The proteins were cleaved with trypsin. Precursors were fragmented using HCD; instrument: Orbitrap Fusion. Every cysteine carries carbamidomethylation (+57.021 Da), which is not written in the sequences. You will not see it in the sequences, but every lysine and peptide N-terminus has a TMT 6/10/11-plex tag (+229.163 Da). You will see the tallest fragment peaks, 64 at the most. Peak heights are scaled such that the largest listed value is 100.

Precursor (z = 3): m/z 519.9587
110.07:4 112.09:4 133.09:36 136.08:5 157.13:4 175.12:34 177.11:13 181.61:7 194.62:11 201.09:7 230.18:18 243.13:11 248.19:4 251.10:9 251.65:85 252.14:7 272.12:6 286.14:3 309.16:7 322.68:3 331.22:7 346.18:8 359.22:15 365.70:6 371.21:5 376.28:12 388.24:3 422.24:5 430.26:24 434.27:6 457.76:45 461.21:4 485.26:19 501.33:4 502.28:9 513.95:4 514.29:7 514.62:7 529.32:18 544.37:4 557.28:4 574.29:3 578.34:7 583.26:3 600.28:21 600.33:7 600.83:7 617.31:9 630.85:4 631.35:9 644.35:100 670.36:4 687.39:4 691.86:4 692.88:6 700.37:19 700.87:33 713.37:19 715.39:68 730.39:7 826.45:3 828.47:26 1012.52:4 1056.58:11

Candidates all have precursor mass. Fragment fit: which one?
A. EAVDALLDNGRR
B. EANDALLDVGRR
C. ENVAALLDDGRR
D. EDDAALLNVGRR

Answer A: EAVDALLDNGRR.

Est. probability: 0.99
What each peak is: 112.09 [Imm-R-NH3] | 175.12 [y1] | 194.62 [y3++] | 243.13 [y4-NH3++] | 251.65 [y4++] | 286.14 [int AVD] | 309.16 [y5++] | 331.22 [y2] | 365.70 [y6++] | 371.21 [y3-NH3] | 388.24 [y3] | 422.24 [y7++] | 457.76 [y8++] | 485.26 [y4-NH3] | 502.28 [y4] | 513.95 [prec-H2O+++] | 514.29 [prec-H2O+++ 13C] | 514.62 [prec-H2O+++ 13C2] | 600.28 [y5-NH3] | 600.33 [y11++] | 600.83 [y11++ 13C] | 617.31 [y5] | 644.35 [b4] | 687.39 [a5] | 713.37 [y6-NH3] | 715.39 [b5] | 730.39 [y6] | 826.45 [y7-NH3] | 828.47 [b6] | 1012.52 [y9-NH3] | 1056.58 [b8]